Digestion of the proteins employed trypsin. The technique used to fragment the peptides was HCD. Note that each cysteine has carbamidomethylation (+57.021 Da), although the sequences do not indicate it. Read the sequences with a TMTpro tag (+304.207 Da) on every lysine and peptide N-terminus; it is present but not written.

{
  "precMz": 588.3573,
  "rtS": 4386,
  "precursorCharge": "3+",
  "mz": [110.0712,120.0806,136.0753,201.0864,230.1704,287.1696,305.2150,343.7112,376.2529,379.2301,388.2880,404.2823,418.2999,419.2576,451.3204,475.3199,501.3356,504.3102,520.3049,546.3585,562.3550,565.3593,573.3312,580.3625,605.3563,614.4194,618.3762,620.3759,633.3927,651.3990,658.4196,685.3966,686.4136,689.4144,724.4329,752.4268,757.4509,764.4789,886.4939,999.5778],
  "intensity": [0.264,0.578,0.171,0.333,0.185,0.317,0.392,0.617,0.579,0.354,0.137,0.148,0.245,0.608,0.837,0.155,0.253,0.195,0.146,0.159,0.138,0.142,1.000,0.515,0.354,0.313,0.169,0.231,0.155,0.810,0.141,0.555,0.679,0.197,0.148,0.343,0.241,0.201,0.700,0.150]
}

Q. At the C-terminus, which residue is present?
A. It is lysine (K).

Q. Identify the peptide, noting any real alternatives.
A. {"NPGLAELIAEK": "99%"}

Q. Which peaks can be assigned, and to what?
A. 451.3204 y1; 580.3625 y2; 651.3990 y3; 764.4789 y4; 419.2576 b1; 573.3312 b3; 686.4136 b4; 757.4509 b5; 886.4939 b6; 999.5778 b7; 562.3550 y2-18; 633.3927 y3-18; 658.4196 a4; 201.0864 internal AE; 305.2150 whole tag

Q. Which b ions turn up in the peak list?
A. b1, b3, b4, b5, b6 and b7.